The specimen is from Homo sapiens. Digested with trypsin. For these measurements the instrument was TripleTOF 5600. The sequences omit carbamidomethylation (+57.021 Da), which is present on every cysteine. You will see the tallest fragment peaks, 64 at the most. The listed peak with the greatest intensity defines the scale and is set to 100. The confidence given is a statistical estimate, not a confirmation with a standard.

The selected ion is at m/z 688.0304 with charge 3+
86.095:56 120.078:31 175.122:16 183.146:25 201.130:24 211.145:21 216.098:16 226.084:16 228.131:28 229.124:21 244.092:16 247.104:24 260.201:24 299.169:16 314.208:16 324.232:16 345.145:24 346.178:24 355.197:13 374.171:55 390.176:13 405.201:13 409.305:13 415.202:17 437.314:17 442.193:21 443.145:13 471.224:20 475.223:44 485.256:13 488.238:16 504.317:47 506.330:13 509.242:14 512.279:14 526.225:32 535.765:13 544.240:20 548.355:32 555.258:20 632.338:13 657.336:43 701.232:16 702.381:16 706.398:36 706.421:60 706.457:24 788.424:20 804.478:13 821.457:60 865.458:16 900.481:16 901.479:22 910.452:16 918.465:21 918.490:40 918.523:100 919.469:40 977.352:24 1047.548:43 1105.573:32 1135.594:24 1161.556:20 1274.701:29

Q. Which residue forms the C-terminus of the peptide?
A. Residue: arginine (R).

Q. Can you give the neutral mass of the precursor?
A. 2061.069 Da, calculated as (m/z − 1.00728) × 3.

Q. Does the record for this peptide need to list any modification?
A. Yep: cyclisation to pyroglutamate on the N-terminus.

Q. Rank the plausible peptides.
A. (-17.03)-QYVTSLLLNEPDGTFLLR (very strong)

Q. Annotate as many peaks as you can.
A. 706.421 is y6, 821.457 is y7, 86.095 is imm(L/I), 374.171 is b3, 475.223 is b4, 657.336 is b6-H2O, 1047.548 is y9, 918.490 is y8, 548.355 is y4, 247.104 is a2, 346.178 is a3, 901.479 is y8-NH3, 544.240 is b5-H2O, 788.424 is b7, 175.122 is y1, 314.208 is internal-SLL, 900.481 is y8-H2O